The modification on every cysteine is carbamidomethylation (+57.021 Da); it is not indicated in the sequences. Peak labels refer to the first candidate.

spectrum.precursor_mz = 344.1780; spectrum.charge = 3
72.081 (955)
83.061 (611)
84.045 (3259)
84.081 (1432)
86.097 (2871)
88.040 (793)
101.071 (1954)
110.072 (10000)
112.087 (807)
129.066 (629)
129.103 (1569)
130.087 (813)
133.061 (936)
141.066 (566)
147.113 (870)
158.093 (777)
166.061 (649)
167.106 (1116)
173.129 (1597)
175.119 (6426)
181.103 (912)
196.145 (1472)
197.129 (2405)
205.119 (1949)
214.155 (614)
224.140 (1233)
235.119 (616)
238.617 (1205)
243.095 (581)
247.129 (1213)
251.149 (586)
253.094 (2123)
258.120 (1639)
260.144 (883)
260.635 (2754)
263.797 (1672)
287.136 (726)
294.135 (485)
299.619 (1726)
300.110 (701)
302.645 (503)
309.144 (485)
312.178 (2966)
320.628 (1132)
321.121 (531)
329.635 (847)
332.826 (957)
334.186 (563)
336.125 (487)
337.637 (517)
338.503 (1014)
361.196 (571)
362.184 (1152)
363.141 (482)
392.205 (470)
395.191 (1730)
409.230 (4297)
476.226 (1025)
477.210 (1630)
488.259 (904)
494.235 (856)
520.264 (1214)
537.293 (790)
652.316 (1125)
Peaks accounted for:
84.045: Q-NH3 immonium
86.097: L/I immonium
88.040: D immonium
101.071: a1
110.072: H immonium
112.087: R-NH3 immonium
158.093: y1-NH3
175.119: y1
181.103: b3-H2O^2
205.119: y3^2
214.155: a2
224.140: b2-H2O
235.119: int. PH
238.617: b4-H2O^2
251.149: int. LH
253.094: int. HD
260.635: y4-NH3^2
263.797: y6^3
302.645: b5-H2O^2
312.178: y2
338.503: p-NH3^3
361.196: b3-H2O
362.184: b3-NH3
392.205: y3-NH3
395.191: y6^2
409.230: y3
476.226: b4-H2O
477.210: b4-NH3
494.235: b4
520.264: y4-NH3
537.293: y4
652.316: y5
Top candidate: QLHDQPHR (near certain, 99%)
Modified residues: none
Chemical formula: C43H67N17O13
Theoretical neutral mass: 1029.5104 Da
Bond coverage: 6 of 7
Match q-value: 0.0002
Species: Caenorhabditis elegans
Observed mass: 1029.512 Da

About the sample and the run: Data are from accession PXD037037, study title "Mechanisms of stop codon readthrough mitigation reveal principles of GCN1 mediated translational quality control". Species in the dataset: Caenorhabditis elegans and Homo sapiens. The proteins were cleaved with trypsin. The spectra come from Q Exactive HF, and fragmentation was by HCD.